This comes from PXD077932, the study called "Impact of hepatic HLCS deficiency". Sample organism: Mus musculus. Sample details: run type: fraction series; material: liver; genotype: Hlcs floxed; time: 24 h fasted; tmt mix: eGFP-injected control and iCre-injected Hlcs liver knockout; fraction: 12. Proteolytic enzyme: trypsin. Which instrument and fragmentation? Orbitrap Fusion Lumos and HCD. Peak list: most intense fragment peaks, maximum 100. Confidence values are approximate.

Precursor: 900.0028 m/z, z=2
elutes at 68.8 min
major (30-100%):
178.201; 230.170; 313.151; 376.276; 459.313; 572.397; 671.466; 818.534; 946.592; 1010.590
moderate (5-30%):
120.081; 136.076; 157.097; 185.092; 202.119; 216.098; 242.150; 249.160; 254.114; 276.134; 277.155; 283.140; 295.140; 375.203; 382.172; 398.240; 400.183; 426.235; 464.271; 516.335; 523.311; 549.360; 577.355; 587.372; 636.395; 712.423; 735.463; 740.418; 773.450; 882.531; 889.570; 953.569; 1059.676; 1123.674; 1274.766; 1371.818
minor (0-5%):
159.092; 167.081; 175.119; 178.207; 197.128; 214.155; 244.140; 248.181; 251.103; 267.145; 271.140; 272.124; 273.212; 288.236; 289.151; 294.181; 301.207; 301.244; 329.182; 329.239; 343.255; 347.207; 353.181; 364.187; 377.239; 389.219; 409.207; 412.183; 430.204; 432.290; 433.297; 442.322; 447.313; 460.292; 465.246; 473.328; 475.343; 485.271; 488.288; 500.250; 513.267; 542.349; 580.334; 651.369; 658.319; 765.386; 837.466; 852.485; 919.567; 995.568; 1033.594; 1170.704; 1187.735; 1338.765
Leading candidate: LYSPSQIGAFVLM(ox)K(tmt)
ID confidence: 99%
Modifications: oxidation on M13 and a TMT 6/10/11-plex tag on K14 | Elemental formula: C81[13C]4H136N17[15N]O22S | Calculated mass: 1797.9902 Da | Precursor error: +0.5 ppm | Intensity explained: 68% | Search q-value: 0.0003 | Source protein: Stress-70 protein, mitochondrial (Hspa9, P38647) | Position in protein: 160-173 | Taxon: Mus musculus | Neutral mass: 1797.991 Da
What each peak is:
ion	m/z
Imm-F	120.081
Imm-Y	136.076
tag ion	230.170
int IGA	242.150
a_2	249.160
int SPS-H2O	254.114
int SPS	272.124
int GAF	276.134
b_2	277.155
int PSQ-H2O	295.140
int PSQ	313.151
int SQI	329.182
b_3	364.187
int GAFV	375.203
y_1	376.276
int IGAF	389.219
int SPSQ	400.183
int PSQI	426.235
y_2-CH4SO	459.313
y_2	523.311
y_3-CH4SO	572.397
y_3	636.395
b_6-H2O	658.319
y_4-CH4SO	671.466
y_4	735.463
y_5-CH4SO	818.534
y_5	882.531
y_6-CH4SO	889.570
y_7-CH4SO	946.592
y_6	953.569
y_7	1010.590
y_8-CH4SO	1059.676
y_8	1123.674
y_9-CH4SO	1187.735
y_10-CH4SO	1274.766
y_10	1338.765
y_11-CH4SO	1371.818